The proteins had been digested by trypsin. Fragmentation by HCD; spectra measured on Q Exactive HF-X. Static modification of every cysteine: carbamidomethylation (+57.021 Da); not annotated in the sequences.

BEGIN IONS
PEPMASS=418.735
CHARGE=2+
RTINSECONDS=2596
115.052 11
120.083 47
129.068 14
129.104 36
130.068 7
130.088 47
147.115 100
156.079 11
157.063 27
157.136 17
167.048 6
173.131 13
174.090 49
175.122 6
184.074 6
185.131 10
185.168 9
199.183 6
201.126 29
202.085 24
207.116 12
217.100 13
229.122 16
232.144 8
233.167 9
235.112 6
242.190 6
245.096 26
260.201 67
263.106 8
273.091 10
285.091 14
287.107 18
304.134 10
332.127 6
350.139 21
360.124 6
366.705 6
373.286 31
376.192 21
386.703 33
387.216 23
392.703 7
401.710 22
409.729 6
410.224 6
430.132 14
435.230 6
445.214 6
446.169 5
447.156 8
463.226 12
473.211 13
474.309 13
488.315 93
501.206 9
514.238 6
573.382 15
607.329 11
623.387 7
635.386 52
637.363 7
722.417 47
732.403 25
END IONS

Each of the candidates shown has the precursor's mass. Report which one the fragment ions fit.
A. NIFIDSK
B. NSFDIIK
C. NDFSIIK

Answer B: NSFDIIK.

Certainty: 99%
Fragment annotation: 147.115: y1, 488.315: y4, 260.201: y2, 635.386: y5, 174.090: a2, 120.083: Imm-F, 722.417: y6, 130.088: y1-NH3, 129.104: y1-H2O, 373.286: y3, 201.126: int DI-CO, 202.085: b2, 376.192: int FDI, 350.139: int SFD, 229.122: int DI, 217.100: int SF-H2O, 463.226: int SFDI, 207.116: int SF-CO, 447.156: b4-NH3, 263.106: int FD, 409.729: parent-H2O^2, 242.190: y2-H2O, 235.112: int SF, 332.127: b3-NH3, 184.074: b2-H2O, 410.224: parent-NH3^2, 446.169: b4-H2O